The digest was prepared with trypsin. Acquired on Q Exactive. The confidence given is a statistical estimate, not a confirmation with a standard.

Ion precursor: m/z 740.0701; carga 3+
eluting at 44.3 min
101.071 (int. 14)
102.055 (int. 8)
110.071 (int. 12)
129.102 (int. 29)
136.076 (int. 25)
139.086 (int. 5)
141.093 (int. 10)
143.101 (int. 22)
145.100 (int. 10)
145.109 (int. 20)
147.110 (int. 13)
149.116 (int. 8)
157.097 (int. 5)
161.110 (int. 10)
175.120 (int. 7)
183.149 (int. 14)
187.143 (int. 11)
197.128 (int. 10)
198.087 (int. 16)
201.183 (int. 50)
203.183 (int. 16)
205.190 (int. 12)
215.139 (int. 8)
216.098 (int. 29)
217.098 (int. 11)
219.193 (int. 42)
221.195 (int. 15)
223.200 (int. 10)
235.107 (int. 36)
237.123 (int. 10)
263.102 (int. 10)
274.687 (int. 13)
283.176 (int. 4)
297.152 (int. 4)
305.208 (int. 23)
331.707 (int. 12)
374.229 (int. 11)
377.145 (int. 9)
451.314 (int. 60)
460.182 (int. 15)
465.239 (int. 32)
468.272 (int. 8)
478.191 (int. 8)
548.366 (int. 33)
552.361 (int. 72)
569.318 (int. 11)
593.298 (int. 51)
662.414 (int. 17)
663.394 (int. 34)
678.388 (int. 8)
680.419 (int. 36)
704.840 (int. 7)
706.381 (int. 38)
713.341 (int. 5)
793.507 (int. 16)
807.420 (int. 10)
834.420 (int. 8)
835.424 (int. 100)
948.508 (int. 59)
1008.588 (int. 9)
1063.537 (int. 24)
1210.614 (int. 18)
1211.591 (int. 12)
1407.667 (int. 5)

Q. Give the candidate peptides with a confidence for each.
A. [+304.2054]-C[+57.0215]QLEIN[+0.9840]FNTLQTK[+304.2054]
Confidence in the match: high

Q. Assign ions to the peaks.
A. y1 (451.31); y2 (552.36); y3 (680.42); y4 (793.51); y6 (1008.59); b1 (465.24); b2 (593.30); b3 (706.38); b4 (835.42); b5 (948.51); b6 (1063.54); b7 (1210.61); y3-H2O (662.41); y3-NH3 (663.39); y3-H2O^2 (331.71); b9-H2O (1407.67); a3 (678.39); internal TL-CO (187.14); internal TL-H2O (197.13); internal NT-H2O (198.09); internal TL (215.14); internal NT (216.10); internal N[+0.9840]F-CO (235.11); internal N[+0.9840]F (263.10); internal N[+0.9840]FN (377.15); internal N[+0.9840]FNT (478.19); Q immonium (101.07); E immonium (102.06); intact tag (305.21)